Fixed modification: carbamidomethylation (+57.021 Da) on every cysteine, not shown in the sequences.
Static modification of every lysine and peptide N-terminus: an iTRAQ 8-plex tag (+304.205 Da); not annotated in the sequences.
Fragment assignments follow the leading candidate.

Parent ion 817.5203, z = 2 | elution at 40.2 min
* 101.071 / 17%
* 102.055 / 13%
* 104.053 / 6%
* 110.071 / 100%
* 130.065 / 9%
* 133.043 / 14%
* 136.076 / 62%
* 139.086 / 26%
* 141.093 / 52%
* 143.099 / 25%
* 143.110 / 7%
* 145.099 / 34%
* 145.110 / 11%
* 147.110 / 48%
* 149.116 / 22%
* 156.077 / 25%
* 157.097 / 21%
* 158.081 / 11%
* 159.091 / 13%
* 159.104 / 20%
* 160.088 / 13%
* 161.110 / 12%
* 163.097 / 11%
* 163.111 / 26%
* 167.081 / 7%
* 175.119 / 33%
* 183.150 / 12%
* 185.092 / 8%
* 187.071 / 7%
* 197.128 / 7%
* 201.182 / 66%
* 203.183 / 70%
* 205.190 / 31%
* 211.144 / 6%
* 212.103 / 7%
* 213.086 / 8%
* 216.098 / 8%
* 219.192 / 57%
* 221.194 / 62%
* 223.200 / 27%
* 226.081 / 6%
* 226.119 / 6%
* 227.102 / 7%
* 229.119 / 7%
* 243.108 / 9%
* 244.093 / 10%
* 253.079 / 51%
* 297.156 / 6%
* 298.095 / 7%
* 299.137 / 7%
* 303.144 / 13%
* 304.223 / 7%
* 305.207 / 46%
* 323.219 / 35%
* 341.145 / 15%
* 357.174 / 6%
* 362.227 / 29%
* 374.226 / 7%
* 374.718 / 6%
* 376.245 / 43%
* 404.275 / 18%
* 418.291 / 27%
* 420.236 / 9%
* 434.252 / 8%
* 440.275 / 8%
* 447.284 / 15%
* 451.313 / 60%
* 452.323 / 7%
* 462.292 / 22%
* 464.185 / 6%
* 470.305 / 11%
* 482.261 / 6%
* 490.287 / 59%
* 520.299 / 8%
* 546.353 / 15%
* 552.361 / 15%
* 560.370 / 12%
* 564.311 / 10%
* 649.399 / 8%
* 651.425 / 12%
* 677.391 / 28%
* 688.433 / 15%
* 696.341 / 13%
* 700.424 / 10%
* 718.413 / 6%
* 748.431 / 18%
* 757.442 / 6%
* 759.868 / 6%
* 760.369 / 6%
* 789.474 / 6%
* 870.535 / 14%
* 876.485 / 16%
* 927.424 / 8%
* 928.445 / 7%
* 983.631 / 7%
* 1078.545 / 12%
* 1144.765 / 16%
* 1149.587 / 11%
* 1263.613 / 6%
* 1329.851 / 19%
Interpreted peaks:
101.071 Imm-Q
305.207 cleaved tag
362.227 b1
451.313 y1
462.292 a2
490.287 b2
552.361 y2
651.425 y3
700.424 b4
757.442 b5
870.535 b6
983.631 b7
1144.765 y8
Call: GQPIGLIVTK [85%]
Monoisotopic mass: 1633.0388 Da
Error: -7.8 ppm
Bonds covered: 8 of 9
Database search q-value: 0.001
Protein match: Putative xanthine dehydrogenase-like (C7M84_017828, A0A3R7LTW6)
Residues: 1448-1457
Organism: Penaeus vannamei

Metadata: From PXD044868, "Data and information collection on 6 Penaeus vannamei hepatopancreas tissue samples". The specimen is from Penaeus vannamei. The sample: material: hepatopancreas; treatment: white spot syndrome virus infection; time: 12 h post infection. Peptides were generated by digestion with trypsin. The spectra were recorded on Q Exactive HF.